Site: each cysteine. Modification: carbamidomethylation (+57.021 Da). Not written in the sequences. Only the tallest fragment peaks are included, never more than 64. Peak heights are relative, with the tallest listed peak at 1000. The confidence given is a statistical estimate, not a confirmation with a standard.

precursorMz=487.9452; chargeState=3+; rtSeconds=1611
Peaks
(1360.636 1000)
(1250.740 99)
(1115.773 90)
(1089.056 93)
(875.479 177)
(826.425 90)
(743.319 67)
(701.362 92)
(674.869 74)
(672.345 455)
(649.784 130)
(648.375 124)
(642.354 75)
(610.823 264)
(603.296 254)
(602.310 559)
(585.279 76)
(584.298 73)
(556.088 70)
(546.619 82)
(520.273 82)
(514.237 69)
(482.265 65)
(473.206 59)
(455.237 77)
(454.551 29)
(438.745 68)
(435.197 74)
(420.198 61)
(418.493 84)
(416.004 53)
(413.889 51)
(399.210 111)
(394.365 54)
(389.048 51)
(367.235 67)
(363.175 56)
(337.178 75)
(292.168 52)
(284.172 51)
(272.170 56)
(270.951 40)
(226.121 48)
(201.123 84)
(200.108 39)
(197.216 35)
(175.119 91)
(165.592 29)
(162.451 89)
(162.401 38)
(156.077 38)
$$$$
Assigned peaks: 284.172 y2 +HK | 455.237 y4 +GN | 602.310 y5 +F | 701.362 y6 +V | 610.823 y10^2+ | 674.869 y11^2+ +K | 520.273 b4 | 648.375 b5 +K | 585.279 y5-17 | 482.265 precursor-17^3+
ID: LKDYKLVFGNHK, high, 99%
Error: -0.1 ppm
Intensity explained: 25%
Backbone bonds with an ion: 8 of 11
Neutral mass: 1460.814 Da

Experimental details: In terms of species, the sample is from Carassius carassius. Conditions of this sample: material: brain; extract: phosphopeptides (TiO2 enrichment). Protein digestion was performed with trypsin. Acquisition instrument: Q Exactive.